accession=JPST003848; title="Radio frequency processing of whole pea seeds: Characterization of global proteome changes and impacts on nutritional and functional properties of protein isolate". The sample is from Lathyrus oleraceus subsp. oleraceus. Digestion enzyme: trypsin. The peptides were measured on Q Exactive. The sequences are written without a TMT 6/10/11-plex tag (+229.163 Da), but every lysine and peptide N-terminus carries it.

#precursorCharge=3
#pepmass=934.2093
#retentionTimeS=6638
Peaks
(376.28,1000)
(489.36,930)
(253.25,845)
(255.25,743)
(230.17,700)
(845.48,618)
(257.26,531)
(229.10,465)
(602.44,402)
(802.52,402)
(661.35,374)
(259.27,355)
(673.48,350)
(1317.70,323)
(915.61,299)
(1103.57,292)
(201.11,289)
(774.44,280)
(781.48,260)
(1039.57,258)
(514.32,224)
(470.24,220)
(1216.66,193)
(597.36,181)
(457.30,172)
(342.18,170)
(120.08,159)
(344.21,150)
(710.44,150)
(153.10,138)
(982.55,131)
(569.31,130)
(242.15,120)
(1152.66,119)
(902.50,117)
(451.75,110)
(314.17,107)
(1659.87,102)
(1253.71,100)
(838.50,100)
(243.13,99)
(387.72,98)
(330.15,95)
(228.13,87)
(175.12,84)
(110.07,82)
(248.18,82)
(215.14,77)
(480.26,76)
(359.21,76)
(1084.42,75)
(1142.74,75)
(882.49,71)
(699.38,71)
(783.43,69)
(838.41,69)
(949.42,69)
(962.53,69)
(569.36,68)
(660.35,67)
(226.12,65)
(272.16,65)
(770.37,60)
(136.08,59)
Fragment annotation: int PM-CO (201.11), int IT (215.14), int QV (228.13), int PM (229.10), tag ion (230.17), int LQ (242.15), int IE (243.13), int GIT (272.16), int IEA (314.17), int TPM (330.15), int PML (342.18), b1 (344.21), y1 (376.28), b2 (457.30), int PMLQ (470.24), y2 (489.36), b3 (514.32), int PMLQV (569.31), b4-CH4SO (597.36), y3 (602.44), b4 (661.35), y4 (673.48), b5-CH4SO (710.44), b5 (774.44), b6-CH4SO (781.48), y5 (802.52), b7-CH4SO (838.50), b6 (845.48), b7 (902.50), y6 (915.61), b9-CH4SO (982.55), b10-CH4SO (1039.57), b10 (1103.57), y8 (1142.74), b11-CH4SO (1152.66), b11 (1216.66), b12-CH4SO (1253.71), b12 (1317.70)
Assignment: NIGM(ox)IAGGSGITPMLQVIEAILK
Assignment confidence: confident, 99%
Modifications: oxidation on M4; Matched intensity: 70%; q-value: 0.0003; From protein: NADH-cytochrome b5 reductase (KIW84_041359, A0A9D4XCF2); Location: 197-219; Protein's organism: Pisum sativum; Measured neutral mass: 2799.606 Da; Residues whose order the peaks leave open: G8-G10, P13-L15, Q16-V17